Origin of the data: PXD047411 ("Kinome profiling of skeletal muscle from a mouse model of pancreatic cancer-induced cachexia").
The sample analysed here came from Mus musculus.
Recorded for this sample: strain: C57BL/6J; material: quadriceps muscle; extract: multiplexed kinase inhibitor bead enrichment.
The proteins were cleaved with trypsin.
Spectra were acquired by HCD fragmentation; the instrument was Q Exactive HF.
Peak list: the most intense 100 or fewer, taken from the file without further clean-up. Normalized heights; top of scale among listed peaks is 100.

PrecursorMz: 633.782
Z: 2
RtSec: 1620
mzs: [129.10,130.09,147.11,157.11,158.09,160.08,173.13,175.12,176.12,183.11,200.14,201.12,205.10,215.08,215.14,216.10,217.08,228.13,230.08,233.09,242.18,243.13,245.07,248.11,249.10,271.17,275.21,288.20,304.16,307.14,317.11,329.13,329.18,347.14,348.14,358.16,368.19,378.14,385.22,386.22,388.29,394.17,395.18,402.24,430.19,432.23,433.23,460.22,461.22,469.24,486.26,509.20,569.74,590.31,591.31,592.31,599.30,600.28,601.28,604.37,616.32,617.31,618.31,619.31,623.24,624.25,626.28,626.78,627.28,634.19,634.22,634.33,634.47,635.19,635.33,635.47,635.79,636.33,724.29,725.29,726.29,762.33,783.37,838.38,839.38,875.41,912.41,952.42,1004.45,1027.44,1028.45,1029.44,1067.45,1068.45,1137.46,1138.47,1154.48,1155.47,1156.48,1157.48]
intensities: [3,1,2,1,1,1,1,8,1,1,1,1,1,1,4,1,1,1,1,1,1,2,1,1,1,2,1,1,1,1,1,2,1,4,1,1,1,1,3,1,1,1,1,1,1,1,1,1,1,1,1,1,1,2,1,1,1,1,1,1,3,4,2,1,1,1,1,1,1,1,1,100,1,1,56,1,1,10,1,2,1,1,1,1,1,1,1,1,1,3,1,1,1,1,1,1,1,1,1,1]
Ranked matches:
1) LSDNLTNDSC[Carbamidomethyl]K: 0.90
Modifications: carbamidomethylation on C10 | Calculated mass: 1265.5558 Da | Explained intensity: 5% | Residues whose order the peaks leave open: L1-S2, D3-N4
Peaks accounted for: 147.11: y1, 307.14: y2, 394.17: y3, 509.20: y4, 623.24: y5, 724.29: y6, 201.12: b2, 430.19: b4, 129.10: y1-H2O, 130.09: y1-NH3, 183.11: b2-H2O, 173.13: a2, 395.18: y3+i